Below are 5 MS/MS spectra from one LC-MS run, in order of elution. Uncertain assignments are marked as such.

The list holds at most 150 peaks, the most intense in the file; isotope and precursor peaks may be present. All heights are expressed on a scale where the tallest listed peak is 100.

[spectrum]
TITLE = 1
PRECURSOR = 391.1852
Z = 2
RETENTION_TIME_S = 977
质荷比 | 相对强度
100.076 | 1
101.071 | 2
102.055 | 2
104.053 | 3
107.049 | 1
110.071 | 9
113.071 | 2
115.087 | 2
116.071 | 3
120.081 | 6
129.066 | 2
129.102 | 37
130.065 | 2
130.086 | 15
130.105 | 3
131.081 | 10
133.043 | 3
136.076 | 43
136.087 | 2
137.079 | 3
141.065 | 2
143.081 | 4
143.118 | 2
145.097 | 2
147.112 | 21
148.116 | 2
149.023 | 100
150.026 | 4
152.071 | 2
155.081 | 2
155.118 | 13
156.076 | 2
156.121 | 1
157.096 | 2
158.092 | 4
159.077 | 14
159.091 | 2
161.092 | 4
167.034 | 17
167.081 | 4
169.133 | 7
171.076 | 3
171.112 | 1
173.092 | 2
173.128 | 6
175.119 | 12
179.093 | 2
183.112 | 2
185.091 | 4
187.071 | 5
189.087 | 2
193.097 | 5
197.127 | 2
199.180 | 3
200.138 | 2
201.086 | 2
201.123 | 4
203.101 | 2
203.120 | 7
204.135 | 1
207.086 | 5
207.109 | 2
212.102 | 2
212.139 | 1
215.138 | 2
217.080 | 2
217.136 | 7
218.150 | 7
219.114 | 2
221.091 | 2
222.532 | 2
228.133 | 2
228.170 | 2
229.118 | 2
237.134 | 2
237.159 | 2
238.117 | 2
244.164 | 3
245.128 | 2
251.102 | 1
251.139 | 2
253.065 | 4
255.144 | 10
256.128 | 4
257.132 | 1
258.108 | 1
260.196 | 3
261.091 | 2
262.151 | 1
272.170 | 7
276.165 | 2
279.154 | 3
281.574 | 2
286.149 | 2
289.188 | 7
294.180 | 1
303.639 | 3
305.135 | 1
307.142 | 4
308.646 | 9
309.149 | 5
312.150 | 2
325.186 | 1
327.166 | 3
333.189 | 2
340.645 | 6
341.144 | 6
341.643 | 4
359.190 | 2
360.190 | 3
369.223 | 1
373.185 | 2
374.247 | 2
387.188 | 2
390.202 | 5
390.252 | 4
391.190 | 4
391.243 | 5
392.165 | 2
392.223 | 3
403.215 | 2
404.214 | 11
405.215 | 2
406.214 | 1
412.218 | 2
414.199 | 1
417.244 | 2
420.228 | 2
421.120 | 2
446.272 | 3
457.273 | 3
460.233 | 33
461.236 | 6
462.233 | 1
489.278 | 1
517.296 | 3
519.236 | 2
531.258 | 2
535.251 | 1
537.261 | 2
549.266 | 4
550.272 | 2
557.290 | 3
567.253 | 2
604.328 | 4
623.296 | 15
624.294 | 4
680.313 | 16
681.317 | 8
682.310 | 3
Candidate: TGYGMPR (98%)
PTMs: none
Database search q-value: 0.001
Annotated peaks: 104.053 is imm. M; 131.081 is a2+; 136.076 is imm. Y; 137.079 is imm. Y M+1; 141.065 is b2-H2O+; 158.092 is y1-NH3+; 159.077 is b2+; 175.119 is y1+; 255.144 is y2-NH3+; 272.170 is y2+; 303.639 is y5-NH3++; 312.150 is y5++; 403.215 is y3+; 460.233 is y4+; 461.236 is y4+ M+1; 623.296 is y5+; 624.294 is y5+ M+1; 680.313 is y6+; 681.317 is y6+ M+1

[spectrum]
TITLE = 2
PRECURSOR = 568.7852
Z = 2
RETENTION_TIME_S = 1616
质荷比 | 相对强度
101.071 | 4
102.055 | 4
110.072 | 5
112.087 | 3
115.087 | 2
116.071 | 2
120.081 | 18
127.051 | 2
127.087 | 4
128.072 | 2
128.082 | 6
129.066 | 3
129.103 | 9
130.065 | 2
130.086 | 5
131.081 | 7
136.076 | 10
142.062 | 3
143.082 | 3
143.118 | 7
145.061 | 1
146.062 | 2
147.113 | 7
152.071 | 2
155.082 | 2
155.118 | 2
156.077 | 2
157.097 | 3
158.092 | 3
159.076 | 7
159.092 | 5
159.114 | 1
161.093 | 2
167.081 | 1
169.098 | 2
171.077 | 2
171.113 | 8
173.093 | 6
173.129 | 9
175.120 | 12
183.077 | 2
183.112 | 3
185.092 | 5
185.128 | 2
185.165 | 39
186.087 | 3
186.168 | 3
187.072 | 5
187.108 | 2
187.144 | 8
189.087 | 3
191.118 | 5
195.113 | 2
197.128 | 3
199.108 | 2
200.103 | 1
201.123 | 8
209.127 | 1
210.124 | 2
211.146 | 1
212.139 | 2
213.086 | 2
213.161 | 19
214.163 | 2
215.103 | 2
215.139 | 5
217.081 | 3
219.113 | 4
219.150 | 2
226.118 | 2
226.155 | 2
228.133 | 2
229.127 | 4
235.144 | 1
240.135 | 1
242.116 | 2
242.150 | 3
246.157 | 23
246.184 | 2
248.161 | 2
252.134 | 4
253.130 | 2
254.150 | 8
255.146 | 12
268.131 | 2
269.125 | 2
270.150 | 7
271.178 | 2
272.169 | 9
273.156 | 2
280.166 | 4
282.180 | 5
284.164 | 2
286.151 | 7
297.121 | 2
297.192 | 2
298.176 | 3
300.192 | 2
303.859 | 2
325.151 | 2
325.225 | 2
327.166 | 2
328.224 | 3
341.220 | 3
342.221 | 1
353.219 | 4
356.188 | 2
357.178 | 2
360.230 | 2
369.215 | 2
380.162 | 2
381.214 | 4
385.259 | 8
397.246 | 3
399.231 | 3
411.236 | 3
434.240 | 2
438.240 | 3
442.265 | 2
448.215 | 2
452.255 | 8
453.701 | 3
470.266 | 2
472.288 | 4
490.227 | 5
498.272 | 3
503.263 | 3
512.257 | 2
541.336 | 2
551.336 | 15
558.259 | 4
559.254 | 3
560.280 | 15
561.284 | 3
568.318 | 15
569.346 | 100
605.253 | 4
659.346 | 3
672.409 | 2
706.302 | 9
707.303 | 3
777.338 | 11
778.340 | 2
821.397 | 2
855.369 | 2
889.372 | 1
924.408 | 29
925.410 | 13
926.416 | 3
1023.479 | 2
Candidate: IVFATDEDAR (99%)
PTMs: none
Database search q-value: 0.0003
Protein's organism: Homo sapiens
Annotated peaks: 102.055 is imm. E; 112.087 is imm. R-NH3; 120.081 is imm. F; 158.092 is y1-NH3+; 175.120 is y1+; 185.165 is a2+; 186.168 is a2+ M+1; 213.161 is b2+; 214.163 is b2+ M+1; 229.127 is y2-NH3+; 246.157 is y2+; 360.230 is b3+; 380.162 is y7-H2O++; 453.701 is y8-H2O++; 490.227 is y4+; 605.253 is y5+; 706.302 is y6+; 707.303 is y6+ M+1; 777.338 is y7+; 778.340 is y7+ M+1; 924.408 is y8+; 925.410 is y8+ M+1; 926.416 is y8+ M+2; 1023.479 is y9+

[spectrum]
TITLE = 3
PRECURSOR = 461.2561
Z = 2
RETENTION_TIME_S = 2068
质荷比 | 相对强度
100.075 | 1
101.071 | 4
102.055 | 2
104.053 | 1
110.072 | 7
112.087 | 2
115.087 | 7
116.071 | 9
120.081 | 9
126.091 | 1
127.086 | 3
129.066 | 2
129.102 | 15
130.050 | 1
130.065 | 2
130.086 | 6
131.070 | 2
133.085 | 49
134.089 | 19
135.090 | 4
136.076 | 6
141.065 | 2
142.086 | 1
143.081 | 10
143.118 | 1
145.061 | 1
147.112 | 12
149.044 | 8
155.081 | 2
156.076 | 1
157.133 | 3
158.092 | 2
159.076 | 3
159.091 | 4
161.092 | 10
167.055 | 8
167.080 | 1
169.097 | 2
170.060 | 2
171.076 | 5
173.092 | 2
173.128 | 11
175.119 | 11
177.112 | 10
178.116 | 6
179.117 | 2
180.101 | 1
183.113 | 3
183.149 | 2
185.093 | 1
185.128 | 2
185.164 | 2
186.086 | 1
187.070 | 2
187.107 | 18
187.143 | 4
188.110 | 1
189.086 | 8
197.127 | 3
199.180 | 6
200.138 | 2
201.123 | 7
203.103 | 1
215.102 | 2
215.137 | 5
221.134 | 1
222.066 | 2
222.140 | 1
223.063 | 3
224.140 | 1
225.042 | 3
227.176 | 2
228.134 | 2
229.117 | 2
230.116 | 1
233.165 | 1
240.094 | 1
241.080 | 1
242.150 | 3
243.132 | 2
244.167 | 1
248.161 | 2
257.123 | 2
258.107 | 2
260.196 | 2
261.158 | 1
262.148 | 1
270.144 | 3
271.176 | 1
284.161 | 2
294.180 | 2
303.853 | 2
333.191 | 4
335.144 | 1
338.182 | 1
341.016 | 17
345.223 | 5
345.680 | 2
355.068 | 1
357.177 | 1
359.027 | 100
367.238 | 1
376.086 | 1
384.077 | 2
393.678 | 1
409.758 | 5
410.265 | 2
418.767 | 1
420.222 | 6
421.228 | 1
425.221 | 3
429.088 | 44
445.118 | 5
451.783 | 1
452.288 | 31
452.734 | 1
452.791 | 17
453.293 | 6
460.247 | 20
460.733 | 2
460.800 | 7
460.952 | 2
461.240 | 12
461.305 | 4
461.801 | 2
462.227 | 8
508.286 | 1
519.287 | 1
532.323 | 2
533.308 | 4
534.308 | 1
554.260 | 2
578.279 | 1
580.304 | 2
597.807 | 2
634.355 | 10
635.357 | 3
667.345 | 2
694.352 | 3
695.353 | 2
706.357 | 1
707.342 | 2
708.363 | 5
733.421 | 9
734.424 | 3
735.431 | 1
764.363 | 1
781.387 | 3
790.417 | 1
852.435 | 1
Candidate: STVTLSWK (90%)
PTMs: none
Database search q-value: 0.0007
Protein's organism: Homo sapiens
Annotated peaks: 129.102 is y1-H2O+; 130.086 is y1-NH3+; 147.112 is y1+; 159.091 is imm. W; 161.092 is a2+; 171.076 is b2-H2O+; 189.086 is b2+; 270.144 is b3-H2O+; 333.191 is y2+; 420.222 is y3+; 421.228 is y3+ M+1; 533.308 is y4+; 534.308 is y4+ M+1; 634.355 is y5+; 635.357 is y5+ M+1; 733.421 is y6+; 734.424 is y6+ M+1; 735.431 is y6+ M+2

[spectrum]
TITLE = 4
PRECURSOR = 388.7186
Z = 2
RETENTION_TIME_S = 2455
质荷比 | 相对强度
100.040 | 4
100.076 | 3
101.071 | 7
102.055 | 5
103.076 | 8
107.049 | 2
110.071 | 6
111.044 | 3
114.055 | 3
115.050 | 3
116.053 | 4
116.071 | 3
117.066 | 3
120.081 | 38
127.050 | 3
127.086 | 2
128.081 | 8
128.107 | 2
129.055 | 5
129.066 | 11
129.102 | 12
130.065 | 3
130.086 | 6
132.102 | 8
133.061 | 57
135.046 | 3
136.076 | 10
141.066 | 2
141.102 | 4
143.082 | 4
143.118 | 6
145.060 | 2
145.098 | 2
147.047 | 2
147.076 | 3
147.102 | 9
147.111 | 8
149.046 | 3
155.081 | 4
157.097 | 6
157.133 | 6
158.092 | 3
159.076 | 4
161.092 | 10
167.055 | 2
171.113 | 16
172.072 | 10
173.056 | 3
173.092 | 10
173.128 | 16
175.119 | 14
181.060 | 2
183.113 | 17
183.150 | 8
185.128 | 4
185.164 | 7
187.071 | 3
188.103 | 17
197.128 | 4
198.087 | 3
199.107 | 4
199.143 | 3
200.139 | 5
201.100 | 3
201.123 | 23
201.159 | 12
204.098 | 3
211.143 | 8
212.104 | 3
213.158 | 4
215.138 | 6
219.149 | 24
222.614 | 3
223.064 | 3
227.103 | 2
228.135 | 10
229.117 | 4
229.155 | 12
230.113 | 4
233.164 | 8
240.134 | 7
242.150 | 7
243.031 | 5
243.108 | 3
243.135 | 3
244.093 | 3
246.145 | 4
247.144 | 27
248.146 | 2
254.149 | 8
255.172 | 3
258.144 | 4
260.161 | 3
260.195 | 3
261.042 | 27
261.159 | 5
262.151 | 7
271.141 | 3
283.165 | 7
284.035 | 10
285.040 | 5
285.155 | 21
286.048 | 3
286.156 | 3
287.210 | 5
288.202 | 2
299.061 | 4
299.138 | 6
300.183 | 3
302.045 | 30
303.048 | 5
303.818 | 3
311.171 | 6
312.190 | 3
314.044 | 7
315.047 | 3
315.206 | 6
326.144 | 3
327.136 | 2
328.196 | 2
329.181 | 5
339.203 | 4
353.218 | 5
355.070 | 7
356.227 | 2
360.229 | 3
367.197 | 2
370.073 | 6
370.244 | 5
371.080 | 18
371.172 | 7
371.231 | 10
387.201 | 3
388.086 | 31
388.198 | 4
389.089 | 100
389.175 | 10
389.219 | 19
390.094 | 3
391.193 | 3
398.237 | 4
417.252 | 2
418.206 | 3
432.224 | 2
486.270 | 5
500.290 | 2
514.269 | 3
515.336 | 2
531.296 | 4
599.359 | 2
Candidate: unidentified

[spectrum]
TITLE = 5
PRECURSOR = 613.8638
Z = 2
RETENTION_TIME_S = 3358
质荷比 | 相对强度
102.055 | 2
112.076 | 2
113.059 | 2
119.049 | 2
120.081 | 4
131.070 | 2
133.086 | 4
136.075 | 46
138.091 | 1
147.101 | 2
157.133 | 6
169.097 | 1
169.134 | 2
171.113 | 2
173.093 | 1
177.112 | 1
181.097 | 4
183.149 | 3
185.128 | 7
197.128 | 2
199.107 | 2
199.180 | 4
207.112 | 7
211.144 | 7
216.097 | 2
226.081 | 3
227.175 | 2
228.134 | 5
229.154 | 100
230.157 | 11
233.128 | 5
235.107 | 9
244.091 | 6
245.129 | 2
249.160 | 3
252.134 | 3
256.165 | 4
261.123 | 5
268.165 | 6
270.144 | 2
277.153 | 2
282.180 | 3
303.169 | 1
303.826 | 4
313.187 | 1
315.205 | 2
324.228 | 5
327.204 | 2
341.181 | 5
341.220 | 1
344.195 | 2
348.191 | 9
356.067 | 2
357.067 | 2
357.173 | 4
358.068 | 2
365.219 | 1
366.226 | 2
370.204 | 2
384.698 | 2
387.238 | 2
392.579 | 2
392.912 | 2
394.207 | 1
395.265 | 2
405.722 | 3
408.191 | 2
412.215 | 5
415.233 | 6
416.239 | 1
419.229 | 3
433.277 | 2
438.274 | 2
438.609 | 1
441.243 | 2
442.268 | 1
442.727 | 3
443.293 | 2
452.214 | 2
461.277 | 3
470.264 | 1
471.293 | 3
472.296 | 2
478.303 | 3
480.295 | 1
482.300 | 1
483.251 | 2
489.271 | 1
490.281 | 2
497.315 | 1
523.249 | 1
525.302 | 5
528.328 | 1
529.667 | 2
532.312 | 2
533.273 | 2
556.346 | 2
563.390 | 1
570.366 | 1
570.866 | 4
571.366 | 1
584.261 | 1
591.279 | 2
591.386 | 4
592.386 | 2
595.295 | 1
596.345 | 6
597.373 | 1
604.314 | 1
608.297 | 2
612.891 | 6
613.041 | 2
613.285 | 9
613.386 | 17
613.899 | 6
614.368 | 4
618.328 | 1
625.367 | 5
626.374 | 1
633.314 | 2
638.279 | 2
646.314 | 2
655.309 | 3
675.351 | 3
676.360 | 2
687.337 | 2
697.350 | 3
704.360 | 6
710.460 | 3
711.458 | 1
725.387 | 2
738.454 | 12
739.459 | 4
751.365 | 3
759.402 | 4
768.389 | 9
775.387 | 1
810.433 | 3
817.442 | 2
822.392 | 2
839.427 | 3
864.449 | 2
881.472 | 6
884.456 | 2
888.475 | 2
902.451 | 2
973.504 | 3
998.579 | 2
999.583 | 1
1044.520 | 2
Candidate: FPVAPLIPYPL (98%)
PTMs: none
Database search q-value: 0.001
Protein's organism: Homo sapiens
Annotated peaks: 120.081 is imm. F; 136.075 is imm. Y; 211.144 is y2-H2O+; 229.154 is y2+; 230.157 is y2+ M+1; 245.129 is b2+; 268.165 is internal PVA; 282.180 is internal APL; 324.228 is internal PLI; 344.195 is b3+; 365.219 is internal PVAP; 387.238 is a4+; 395.265 is internal APLI; 415.233 is b4+; 416.239 is b4+ M+1; 478.303 is internal PVAPL; 489.271 is y4+; 591.386 is internal PVAPLI; 592.386 is internal PVAPLI M+1; 597.373 is a6+; 625.367 is b6+; 626.374 is b6+ M+1; 710.460 is a7+; 711.458 is a7+ M+1; 738.454 is b7+; 739.459 is b7+ M+1; 998.579 is b9+; 999.583 is b9+ M+1

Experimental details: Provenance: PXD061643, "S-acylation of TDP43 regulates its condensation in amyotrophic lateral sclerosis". Organism(s): Homo sapiens. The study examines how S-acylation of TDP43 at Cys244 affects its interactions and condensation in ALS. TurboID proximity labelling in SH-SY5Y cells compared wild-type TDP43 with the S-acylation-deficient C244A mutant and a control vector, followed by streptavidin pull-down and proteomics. Conditions of this sample: strain: SH-SY5Y; material: cells; genotype: TurboID-TDP43 C244A mutant; extract: streptavidin pull-down. Proteins were cut into peptides with trypsin. Spectra were recorded on Q Exactive using HCD fragmentation.